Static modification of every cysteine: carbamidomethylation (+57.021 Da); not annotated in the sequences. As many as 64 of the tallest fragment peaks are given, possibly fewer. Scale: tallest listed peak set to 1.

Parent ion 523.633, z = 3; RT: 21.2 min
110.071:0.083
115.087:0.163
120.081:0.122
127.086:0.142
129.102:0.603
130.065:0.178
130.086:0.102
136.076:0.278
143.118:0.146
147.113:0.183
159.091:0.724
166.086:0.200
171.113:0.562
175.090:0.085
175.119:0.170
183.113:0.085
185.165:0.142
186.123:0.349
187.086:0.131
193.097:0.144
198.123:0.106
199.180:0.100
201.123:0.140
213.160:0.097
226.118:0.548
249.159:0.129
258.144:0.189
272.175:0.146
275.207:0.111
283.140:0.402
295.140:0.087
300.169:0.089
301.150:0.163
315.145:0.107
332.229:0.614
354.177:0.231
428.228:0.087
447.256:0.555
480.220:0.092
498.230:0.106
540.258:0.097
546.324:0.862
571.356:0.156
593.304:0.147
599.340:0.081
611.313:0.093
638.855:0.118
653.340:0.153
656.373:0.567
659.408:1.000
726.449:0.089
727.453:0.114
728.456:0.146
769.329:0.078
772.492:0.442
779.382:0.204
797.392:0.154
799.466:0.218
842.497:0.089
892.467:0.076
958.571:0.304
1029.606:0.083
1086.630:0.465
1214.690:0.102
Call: IGSPQGAWIIVDGKK
Confidence: 99%
Next best: nothing close
Formula: C72H117N19O20 | Bond coverage: 13 of 14
Ion assignments: 147.113 (y1), 275.207 (y2), 332.229 (y3), 447.256 (y4), 546.324 (y5), 659.408 (y6), 772.492 (y7), 958.571 (y8), 1029.606 (y9), 1086.630 (y10), 1214.690 (y11), 656.373 (y12 2+), 171.113 (b2), 258.144 (b3), 611.313 (b7), 797.392 (b8), 129.102 (y1-H2O), 130.086 (y1-NH3), 599.340 (y11-NH3 2+), 593.304 (b7-H2O), 779.382 (b8-H2O), 892.467 (b9-H2O), 143.118 (a2), 185.165 (internal-IV-CO), 186.123 (internal-GK), 198.123 (internal-PQ-CO), 213.160 (internal-IV), 226.118 (internal-PQ), 272.175 (internal-WI-CO), 283.140 (internal-PQG), 300.169 (internal-WI), 301.150 (internal-DGK), 315.145 (internal-GAW), 354.177 (internal-PQGA), 428.228 (internal-GAWI), 540.258 (internal-PQGAW), 653.340 (internal-PQGAWI), 159.091 (imm. W)

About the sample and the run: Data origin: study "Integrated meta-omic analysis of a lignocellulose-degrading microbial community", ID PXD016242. Protease used: trypsin. Instrument: Q Exactive (fragmentation by HCD).